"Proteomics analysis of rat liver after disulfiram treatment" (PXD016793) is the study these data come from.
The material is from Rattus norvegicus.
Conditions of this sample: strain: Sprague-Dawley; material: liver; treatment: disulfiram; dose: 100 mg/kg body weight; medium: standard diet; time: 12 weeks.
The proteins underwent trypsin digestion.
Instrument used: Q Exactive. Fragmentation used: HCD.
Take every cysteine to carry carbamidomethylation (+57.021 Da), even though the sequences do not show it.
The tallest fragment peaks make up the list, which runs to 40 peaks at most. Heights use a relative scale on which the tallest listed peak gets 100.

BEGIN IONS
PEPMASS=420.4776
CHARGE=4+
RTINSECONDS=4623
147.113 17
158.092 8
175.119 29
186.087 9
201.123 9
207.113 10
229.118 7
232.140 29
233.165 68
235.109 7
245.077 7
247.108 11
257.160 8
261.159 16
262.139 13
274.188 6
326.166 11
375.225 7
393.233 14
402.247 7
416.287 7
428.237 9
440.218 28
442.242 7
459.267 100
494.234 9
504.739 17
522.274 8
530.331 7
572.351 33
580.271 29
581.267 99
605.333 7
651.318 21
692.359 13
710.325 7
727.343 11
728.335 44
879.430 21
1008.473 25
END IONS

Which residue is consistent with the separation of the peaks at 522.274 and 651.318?
A gap of 129.044 fits glutamate (E), residue mass 129.043.

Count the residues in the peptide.
14 residues in total.

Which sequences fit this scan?
RVHEEIDEVIGQVR
Reliability: very strong

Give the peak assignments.
y1-NH3 at 158.092, y1 at 175.119, internal GQ at 186.087, internal ID-CO at 201.123, internal ID at 229.118, internal DE at 245.077, y2-NH3 at 257.160, y2 at 274.188, b5²⁺ at 326.166, b3-H2O at 375.225, b3 at 393.233, y3 at 402.247, b7²⁺ at 440.218, y4-NH3 at 442.242, y4 at 459.267, b8²⁺ at 504.739, b4 at 522.274, y5 at 572.351, b5 at 651.318, b7 at 879.430, b8 at 1008.473